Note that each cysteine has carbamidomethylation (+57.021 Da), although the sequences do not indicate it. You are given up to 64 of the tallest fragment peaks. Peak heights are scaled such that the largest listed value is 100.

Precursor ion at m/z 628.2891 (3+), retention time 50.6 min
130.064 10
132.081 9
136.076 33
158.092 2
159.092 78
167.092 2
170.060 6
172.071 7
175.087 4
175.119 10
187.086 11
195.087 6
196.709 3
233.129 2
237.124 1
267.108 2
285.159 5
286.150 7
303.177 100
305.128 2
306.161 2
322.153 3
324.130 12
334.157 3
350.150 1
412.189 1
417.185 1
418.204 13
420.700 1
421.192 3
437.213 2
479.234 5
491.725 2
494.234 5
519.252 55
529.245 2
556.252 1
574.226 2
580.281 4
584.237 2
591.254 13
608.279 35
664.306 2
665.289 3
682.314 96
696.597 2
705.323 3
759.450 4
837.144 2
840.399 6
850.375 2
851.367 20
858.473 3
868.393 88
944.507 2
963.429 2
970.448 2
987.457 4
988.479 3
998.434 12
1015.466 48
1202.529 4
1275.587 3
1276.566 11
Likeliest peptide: NGIGHEPYFWYTDQR
How sure: 99%
PTMs: none; Chemical formula: C87H115N23O25; Calculated mass: 1881.8434 Da; Precursor mass error: +1.1 ppm; Matched intensity: 86%; Protein: asparagine--tRNA ligase (SMACR_02218, A0A8S8ZUV0); Protein positions: 524-538; Organism: Sordaria macrospora; Measured neutral mass: 1881.845 Da
What each peak is: 136.076: immonium Y, 158.092: y1-17, 159.092: immonium W, 167.092: int(GH-28), 172.071: b2, 175.119: y1, 195.087: int(GH), 267.108: int(HE), 285.159: b3, 286.150: y2-17, 303.177: y2, 306.161: int(FW-28), 322.153: int(WY-28), 324.130: int(GHE), 334.157: int(FW), 350.150: int(WY), 418.204: y3, 437.213: int(IGHE), 479.234: b5, 519.252: y4, 580.281: a6, 591.254: b6-17, 608.279: b6, 664.306: y5-18, 665.289: y5-17, 682.314: y5, 840.399: a8, 851.367: b8-17, 868.393: b8, 998.434: b9-17, 1015.466: b9, 1275.587: y9

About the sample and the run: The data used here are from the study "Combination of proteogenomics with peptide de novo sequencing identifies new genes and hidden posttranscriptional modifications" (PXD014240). The sample analysed here came from Sordaria macrospora. Sample conditions: strain: R19027 (wild type); genotype: wild type; genome: PRJNA391581; material: mycelium; time: 7 days; medium: BMM liquid medium; method: trypsin digestion, pH 8. Enzyme: trypsin.